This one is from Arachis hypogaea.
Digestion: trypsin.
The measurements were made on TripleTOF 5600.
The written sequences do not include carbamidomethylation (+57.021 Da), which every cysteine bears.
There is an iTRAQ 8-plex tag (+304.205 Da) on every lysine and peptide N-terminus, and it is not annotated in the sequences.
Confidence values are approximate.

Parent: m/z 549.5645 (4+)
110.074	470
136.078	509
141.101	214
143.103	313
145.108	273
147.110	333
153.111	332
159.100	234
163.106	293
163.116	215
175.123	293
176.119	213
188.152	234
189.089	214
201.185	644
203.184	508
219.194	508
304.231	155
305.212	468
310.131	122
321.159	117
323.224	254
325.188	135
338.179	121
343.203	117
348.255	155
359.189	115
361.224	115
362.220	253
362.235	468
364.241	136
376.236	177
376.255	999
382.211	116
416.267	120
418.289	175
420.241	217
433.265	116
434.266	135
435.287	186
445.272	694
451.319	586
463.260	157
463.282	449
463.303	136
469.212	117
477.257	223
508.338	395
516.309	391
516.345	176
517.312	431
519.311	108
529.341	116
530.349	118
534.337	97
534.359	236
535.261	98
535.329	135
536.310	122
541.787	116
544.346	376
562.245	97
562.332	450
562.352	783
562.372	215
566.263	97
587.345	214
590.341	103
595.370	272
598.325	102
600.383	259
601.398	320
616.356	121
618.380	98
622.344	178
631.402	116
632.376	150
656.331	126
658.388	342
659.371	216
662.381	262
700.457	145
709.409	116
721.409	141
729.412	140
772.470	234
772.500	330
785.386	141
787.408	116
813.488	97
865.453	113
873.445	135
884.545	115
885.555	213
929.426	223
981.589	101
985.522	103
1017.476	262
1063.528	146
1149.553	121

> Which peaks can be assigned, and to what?
305.212: cleaved tag
348.255: a1+
376.255: b1+
435.287: a2+
445.272: b2-H2O+
451.319: y1+
463.282: b2+
508.338: y2+
534.359: a3+
544.346: b3-H2O+
562.352: b3+
595.370: y3+
709.409: y4+
772.500: b5+
865.453: y6-H2O+
885.555: b6+

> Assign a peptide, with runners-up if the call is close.
ASVPLIQTPTSSNSGK
Assignment confidence: 99%
Other possibilities: -

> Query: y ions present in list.
y1, y2, y3 and y4.

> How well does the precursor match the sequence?
A theoretical m/z of 549.5677 puts the error at -5.9 ppm.

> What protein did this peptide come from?
mannosyl-glycoprotein endo-beta-N-acetylglucosaminidase (Ahy_A07g031812, A0A445C513), residues 347 to 362.

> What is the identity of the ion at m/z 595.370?
Identity of m/z 595.370: y3+ - the last 3 residues (SGK), charge 1+.